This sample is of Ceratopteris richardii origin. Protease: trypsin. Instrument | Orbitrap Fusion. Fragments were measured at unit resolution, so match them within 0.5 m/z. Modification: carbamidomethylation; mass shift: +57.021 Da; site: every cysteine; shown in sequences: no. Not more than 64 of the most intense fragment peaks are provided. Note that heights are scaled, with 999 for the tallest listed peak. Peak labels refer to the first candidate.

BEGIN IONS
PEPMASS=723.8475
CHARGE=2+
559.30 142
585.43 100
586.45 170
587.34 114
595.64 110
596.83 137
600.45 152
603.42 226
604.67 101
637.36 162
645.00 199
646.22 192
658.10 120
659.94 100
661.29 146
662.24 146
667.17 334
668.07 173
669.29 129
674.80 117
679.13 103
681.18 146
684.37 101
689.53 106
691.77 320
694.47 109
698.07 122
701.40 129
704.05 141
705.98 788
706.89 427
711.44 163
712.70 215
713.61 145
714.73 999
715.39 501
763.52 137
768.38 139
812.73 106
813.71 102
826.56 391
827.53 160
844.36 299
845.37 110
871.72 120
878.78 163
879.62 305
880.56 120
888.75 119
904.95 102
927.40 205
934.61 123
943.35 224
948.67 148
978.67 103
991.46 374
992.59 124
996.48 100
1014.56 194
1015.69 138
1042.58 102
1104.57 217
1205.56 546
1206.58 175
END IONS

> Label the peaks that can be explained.
b5 or y9 2+ (603.42), y10 2+ (667.17), parent-H2O 2+ (714.73), y6 (844.36), y6 isotope (845.37), y7 (991.46), y7 isotope (992.59), y8 (1104.57), y9 (1205.56), y9 isotope (1206.58)

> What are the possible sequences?
1) LQTLM[Oxidation]YNNMFR	almost certain, 99%

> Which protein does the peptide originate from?
trans-cinnamate 4-monooxygenase (KP509_32G042900, A0A8T2QUB8), residues 185 to 195.